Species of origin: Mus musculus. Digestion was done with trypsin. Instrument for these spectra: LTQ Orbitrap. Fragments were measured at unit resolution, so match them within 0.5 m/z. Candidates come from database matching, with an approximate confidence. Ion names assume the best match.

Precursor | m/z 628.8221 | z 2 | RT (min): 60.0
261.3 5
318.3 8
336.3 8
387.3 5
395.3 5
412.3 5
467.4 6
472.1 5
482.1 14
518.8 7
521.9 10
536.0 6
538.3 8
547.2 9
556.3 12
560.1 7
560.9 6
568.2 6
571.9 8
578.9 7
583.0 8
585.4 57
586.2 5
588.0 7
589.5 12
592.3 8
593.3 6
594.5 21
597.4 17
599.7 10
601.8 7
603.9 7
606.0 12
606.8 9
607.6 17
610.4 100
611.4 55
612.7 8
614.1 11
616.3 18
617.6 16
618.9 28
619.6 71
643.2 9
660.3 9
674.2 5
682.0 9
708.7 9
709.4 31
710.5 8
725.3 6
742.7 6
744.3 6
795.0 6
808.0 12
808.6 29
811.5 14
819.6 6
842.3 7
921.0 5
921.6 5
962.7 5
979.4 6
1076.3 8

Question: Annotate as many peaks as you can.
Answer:
m/z 318.3: y2+
m/z 594.5: y4+
m/z 709.4: y5+
m/z 808.6: y6+
m/z 518.8: y8++
m/z 547.2: y9++
m/z 336.3: b3+
m/z 1076.3: b9+
m/z 619.6: prec-H2O++
m/z 710.5: y5+ isotope

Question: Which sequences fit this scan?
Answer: YGDLVDYLHR(+6)
Probability correct: 99%

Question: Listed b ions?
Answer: b3 and b9.

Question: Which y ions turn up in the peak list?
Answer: y2, y4, y5, y6, y8 and y9.